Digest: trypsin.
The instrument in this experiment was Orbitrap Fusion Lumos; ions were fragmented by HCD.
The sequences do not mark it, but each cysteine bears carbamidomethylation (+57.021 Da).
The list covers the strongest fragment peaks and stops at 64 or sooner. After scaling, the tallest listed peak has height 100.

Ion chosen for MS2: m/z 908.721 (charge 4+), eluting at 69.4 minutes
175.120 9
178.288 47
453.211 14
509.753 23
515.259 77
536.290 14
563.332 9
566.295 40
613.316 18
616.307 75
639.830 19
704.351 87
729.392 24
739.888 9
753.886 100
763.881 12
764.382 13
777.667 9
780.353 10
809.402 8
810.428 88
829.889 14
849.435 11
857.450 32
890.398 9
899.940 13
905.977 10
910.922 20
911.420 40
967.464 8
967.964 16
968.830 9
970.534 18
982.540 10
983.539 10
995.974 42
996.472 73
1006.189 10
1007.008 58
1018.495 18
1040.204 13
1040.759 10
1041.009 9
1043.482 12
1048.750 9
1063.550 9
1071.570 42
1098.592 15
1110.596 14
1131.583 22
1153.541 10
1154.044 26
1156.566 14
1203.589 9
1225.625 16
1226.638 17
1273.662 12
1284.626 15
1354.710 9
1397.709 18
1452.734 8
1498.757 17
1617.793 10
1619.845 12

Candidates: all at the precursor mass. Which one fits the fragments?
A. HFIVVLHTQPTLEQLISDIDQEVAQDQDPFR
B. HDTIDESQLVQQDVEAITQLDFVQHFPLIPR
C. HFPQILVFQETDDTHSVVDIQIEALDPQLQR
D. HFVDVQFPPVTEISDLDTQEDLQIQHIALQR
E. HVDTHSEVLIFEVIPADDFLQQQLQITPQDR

HVDTHSEVLIFEVIPADDFLQQQLQITPQDR, labeled E.

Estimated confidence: confident
Matched peaks: 175.120 is y1 | 515.259 is y4 | 616.307 is y5 | 729.392 is y6 | 857.450 is y7 | 970.534 is y8 | 1098.592 is y9 | 1354.710 is y11 | 1007.008 is y17²⁺ | 1063.550 is y18²⁺ | 453.211 is b4 | 1018.495 is b9 | 509.753 is b9²⁺ | 1131.583 is b10 | 566.295 is b10²⁺ | 639.830 is b11²⁺ | 704.351 is b12²⁺ | 753.886 is b13²⁺ | 1619.845 is b14 | 810.428 is b14²⁺ | 1006.189 is b26³⁺